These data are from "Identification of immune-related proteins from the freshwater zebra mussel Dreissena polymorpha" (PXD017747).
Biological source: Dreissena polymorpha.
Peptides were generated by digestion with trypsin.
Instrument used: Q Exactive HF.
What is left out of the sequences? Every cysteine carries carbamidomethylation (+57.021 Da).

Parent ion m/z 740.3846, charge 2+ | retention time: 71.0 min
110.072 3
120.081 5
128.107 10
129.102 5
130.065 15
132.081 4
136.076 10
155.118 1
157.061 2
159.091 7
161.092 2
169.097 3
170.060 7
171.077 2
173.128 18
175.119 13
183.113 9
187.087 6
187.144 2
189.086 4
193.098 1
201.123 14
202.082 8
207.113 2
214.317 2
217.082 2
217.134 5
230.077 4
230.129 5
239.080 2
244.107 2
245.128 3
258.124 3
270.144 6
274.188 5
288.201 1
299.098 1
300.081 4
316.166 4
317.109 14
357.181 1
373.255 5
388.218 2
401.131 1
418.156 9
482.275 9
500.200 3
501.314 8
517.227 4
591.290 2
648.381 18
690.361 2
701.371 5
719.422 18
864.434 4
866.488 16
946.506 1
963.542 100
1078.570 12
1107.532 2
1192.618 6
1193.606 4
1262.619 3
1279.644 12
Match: VTSNDPFAFQVVR [confident]
Mods: none
Calculated mass: 1478.7518 Da
Precursor mass error: +1.9 ppm
Intensity explained: 74%
Bond coverage: 11 of 12
From protein: Maltase (DPMN_083432, A0A9D3Y8W0)
Protein's organism: Dreissena polymorpha
Observed mass: 1478.755 Da
Residues the ladder does not order: V1-T2
Peak assignments:
120.081 imm F
161.092 internal-TS-CO
171.077 internal-TS-H2O
173.128 a2
175.119 y1
183.113 b2-H2O
189.086 internal-TS
201.123 b2
202.082 internal-SN
217.134 internal-PF-CO
230.077 internal-ND
245.128 internal-PF
270.144 b3-H2O
274.188 y2
299.098 internal-SND-H2O
316.166 internal-PFA
317.109 internal-SND
373.255 y3
418.156 internal-TSND
482.275 y8²⁺
500.200 b5-NH3
501.314 y4
517.227 b5
591.290 internal-PFAFQ
648.381 y5
690.361 internal-PFAFQV
719.422 y6
866.488 y7
946.506 y8-NH3
963.542 y8
1078.570 y9
1192.618 y10
1262.619 y11-NH3
1279.644 y11